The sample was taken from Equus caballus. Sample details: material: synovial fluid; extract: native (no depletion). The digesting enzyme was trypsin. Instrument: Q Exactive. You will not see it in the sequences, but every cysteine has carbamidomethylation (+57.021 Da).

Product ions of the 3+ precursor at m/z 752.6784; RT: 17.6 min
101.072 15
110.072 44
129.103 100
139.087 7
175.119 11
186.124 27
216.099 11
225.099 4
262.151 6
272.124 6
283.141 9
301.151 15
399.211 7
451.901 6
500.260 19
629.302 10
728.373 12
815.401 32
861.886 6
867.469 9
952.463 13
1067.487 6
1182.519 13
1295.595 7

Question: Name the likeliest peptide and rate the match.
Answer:
1. GKDSQETSQLDDHSVETHSR - 0.99

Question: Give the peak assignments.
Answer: 175.119 -> y1 +R | 262.151 -> y2 +S | 399.211 -> y3 +H | 500.260 -> y4 +T | 629.302 -> y5 +E | 728.373 -> y6 +V | 815.401 -> y7 +S | 952.463 -> y8 +H | 1067.487 -> y9 +D | 1182.519 -> y10 +D | 1295.595 -> y11 +L | 186.124 -> b2 +GK | 301.151 -> b3 +D | 861.886 -> y15-H2O²⁺ | 283.141 -> b3-H2O | 216.099 -> internal SQ | 225.099 -> internal HS | 101.072 -> imm. Q | 110.072 -> imm. H

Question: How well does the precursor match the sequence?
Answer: Theoretical m/z 752.6756; mass error +3.7 ppm.

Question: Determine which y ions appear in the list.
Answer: y1, y2, y3, y4, y5, y6, y7, y8, y9, y10 and y11.